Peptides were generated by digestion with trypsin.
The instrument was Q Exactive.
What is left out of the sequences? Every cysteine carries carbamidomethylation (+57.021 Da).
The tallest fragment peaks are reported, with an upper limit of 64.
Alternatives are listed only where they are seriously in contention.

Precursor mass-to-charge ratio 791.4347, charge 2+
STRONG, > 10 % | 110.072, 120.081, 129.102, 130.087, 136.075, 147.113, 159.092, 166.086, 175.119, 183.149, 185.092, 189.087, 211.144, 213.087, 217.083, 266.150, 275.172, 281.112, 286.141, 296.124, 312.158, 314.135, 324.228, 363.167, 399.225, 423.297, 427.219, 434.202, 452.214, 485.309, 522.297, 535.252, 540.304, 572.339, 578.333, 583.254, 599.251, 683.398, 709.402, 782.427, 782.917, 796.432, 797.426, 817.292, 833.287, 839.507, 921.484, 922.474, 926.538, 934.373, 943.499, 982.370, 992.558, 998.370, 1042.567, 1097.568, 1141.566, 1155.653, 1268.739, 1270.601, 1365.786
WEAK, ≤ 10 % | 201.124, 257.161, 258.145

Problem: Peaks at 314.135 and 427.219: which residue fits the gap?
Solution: The residue mass of leucine or isoleucine (L/I) is 113.084, which matches the gap of 113.084.

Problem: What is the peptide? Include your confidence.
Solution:
  DTPLIVFSHSPLQK (confidence 99%)

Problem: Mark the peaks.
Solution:
  1042.567 y9
  683.398 y12^2
  943.499 y8
  211.144 int PL
  427.219 b4
  485.309 y4
  1155.653 y10
  324.228 int PLI
  183.149 int PL-CO
  796.432 y7
  296.124 b3-H2O
  120.081 immonium F
  314.135 b3
  572.339 y5
  540.304 b5
  129.102 y1-H2O
  147.113 y1
  399.225 a4
  189.087 a2
  709.402 y6
  578.333 y10^2
  217.083 b2
  782.427 prec-H2O^2
  522.297 b5-H2O
  185.092 int SP
  1097.568 b10
  423.297 int PLIV
  1268.739 y11
  130.087 y1-NH3
  110.072 immonium H
  1365.786 y12
  286.141 a3
  782.917 prec-NH3^2
  275.172 y2
  258.145 y2-NH3
  257.161 y2-H2O